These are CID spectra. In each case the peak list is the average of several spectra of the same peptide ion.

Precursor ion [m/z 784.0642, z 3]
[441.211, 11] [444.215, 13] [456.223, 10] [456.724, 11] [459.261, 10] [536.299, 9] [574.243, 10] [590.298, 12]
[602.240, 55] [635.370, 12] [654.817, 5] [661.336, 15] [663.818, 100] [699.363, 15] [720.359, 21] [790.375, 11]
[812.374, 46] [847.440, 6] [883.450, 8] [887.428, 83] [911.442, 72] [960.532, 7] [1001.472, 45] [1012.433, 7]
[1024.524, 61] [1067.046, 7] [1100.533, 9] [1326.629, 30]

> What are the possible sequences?
M[+15.9949]EPEVPLVIPEVNPEAMANVR, probability 0.99

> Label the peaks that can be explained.
459.261 y4 | 590.298 y5 +M | 661.336 y6 +A | 790.375 y7 +E | 887.428 y8 +P | 444.215 y8^2+ | 1001.472 y9 +N | 1100.533 y10 +V | 1326.629 y12 +PE | 663.818 y12^2+ | 720.359 y13^2+ +I | 602.240 b5 | 812.374 b7 +PL | 911.442 b8 +V | 1024.524 b9 +I | 654.817 y12-H2O^2+ | 847.440 b8-CH4SO | 960.532 b9-CH4SO | 574.243 a5 | 883.450 a8 | 536.299 int PEVPL | 635.370 int PEVPLV

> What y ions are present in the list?
y4, y5, y6, y7, y8, y9, y10, y12 and y13.

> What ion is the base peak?
m/z 663.818 is identified as y12^2+, representing the last 12 residues (PEVNPEAMANVR), charge 2+.

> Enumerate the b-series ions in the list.
b5, b7, b8 and b9.

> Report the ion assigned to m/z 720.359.
Assignment for m/z 720.359: y13^2+, i.e. the last 13 residues (IPEVNPEAMANVR), charge 2+.